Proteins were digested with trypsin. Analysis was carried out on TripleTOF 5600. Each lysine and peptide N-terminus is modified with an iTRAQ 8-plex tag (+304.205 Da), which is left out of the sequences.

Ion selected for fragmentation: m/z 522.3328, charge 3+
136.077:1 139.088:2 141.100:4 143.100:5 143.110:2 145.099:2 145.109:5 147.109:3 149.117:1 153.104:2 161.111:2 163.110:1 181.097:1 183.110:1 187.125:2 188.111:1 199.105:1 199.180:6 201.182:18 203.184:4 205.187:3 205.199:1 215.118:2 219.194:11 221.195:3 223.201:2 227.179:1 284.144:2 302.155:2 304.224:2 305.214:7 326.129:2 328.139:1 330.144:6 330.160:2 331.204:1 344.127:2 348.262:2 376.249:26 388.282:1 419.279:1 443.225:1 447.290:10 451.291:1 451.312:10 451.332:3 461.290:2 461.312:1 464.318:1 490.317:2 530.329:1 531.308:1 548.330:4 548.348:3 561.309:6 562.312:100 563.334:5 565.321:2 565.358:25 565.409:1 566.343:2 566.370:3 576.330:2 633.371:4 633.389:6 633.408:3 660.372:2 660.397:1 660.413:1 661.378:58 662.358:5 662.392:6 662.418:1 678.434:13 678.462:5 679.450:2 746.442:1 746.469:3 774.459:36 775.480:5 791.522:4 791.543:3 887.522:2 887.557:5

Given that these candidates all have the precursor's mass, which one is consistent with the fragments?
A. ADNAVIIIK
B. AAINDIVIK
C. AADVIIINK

The answer is C, AADVIIINK.

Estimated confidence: very strong, 99%
Marked peaks:
cleaved tag 305.21
y3-NH3++ 331.20
b1 376.25
b2 447.29
y1 451.31
y2-NH3 548.33
b3 562.31
y2 565.36
y2 iso1 566.37
a4 633.39
b4 661.38
b4 iso1 662.39
y3 678.43
y3 iso1 679.45
a5 746.47
b5 774.46
y4 791.52
b6 887.56